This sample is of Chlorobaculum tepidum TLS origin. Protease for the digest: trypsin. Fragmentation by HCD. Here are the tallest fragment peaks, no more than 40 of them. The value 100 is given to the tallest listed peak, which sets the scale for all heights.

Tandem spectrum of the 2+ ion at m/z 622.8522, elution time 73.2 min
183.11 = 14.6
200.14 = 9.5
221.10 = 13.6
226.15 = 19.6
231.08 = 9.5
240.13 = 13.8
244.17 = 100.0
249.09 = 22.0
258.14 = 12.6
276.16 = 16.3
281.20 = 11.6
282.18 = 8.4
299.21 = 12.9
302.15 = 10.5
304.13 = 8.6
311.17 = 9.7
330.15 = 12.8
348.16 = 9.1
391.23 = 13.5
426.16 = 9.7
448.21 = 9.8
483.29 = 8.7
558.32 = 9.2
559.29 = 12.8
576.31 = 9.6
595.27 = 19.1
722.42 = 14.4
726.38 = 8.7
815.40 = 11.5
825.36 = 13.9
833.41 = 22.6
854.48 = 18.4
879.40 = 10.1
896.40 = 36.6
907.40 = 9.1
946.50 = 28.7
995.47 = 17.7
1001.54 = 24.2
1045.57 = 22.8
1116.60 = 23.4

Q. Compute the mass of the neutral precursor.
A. Multiplying (m/z − 1.00728) by 2 gives a neutral mass of 1243.690 Da.

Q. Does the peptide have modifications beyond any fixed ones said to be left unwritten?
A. No, there is none to report.

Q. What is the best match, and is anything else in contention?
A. KAVIQENAFPK
Assignment confidence: confident

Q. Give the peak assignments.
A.
244.17: y2
391.23: y3
576.31: y5
833.41: y7
946.50: y8
1045.57: y9
1116.60: y10
200.14: b2
299.21: b3
854.48: b8
1001.54: b9
226.15: y2-H2O
815.40: y7-H2O
183.11: b2-NH3
281.20: b3-H2O
282.18: b3-NH3
Another precursor seems to contribute: M(+15.99)TVATEFGDEK (2+, m/z 622.28): b2 249.09, y2 276.16, b3 348.16, y4 448.21, y5 595.27, y7 825.36, y8 896.40, y9 995.47